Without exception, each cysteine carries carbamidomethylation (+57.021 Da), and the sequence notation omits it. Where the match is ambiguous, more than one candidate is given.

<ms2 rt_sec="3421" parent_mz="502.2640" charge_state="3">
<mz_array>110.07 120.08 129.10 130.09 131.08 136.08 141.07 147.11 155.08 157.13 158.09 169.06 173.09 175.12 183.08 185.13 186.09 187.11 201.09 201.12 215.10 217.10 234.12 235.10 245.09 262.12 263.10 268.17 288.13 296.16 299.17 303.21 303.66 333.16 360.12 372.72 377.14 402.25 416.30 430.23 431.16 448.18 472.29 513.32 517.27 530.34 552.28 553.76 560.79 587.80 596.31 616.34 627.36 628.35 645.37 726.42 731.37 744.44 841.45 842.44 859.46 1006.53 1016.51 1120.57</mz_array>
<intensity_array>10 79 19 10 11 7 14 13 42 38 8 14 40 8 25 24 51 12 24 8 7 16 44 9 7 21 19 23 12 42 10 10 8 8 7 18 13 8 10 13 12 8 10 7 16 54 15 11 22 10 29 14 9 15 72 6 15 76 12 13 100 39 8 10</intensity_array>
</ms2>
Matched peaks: {"120.08": "imm F", "129.10": "y1-18", "130.09": "y1-17", "147.11": "y1", "157.13": "internal AL-28", "158.09": "internal AN-28", "173.09": "a2", "183.08": "b2-18", "185.13": "internal AL", "186.09": "internal AN", "187.11": "internal DV-28", "201.09": "b2", "215.10": "internal DV", "234.12": "internal NF-28", "262.12": "internal NF", "263.10": "internal FD", "296.16": "b3-18", "299.17": "internal LAN", "303.21": "y2", "333.16": "internal ANF", "372.72": "y6(2+)", "377.14": "internal NFD", "416.30": "y3", "430.23": "y7(2+)", "448.18": "internal ANFD", "513.32": "y4-17", "530.34": "y4", "552.28": "y9-17(2+)", "560.79": "y9(2+)", "587.80": "y10-17(2+)", "596.31": "y10(2+)", "627.36": "y5-18", "628.35": "y5-17", "645.37": "y5", "726.42": "y6-18", "744.44": "y6", "841.45": "y7-18", "842.44": "y7-17", "859.46": "y7", "1006.53": "y8", "1120.57": "y9"}
Best hit: EALANFDVDNLRK
How sure: 0.99
Also possible: none found
Formula: C65H105N19O22
Calculated mass: 1503.7682 Da
Precursor mass error: +1.3 ppm
Bonds covered: 11 of 12
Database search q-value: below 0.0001
Protein's organism: Streptococcus mutans
Order not shown by the fragments: E1-A2

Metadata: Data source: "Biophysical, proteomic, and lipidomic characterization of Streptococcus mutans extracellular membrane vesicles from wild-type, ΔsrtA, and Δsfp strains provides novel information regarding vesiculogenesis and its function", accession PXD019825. The analysed material came from Streptococcus mutans serotype C. Sample details: material: cytoplasmic membrane; medium: Terleckyj defined medium; genotype: wild type. Cleavage enzyme: trypsin. These spectra were measured on Q Exactive HF.